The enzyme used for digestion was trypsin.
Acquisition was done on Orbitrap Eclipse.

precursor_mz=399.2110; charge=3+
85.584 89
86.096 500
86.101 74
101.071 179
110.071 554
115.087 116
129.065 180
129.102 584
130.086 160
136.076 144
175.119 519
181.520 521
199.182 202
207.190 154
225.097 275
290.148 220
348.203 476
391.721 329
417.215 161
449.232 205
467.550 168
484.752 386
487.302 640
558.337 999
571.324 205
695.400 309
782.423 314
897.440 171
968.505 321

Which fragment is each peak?
86.096 imm L/I, 101.071 a2, 110.071 imm H, 129.065 b2, 175.119 y1, 225.097 SH internal, 348.203 y6^2, 391.721 y7^2, 449.232 y8^2, 484.752 y9^2, 487.302 y4, 558.337 y5, 695.400 y6, 782.423 y7, 897.440 y8, 968.505 y9

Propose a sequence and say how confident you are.
AGVADSHAALQR (99%)

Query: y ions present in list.
y1, y4, y5, y6, y7, y8 and y9.

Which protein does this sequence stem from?
GYF domain-containing protein (TGME49_298610, A0A125YK80), residues 160 to 171.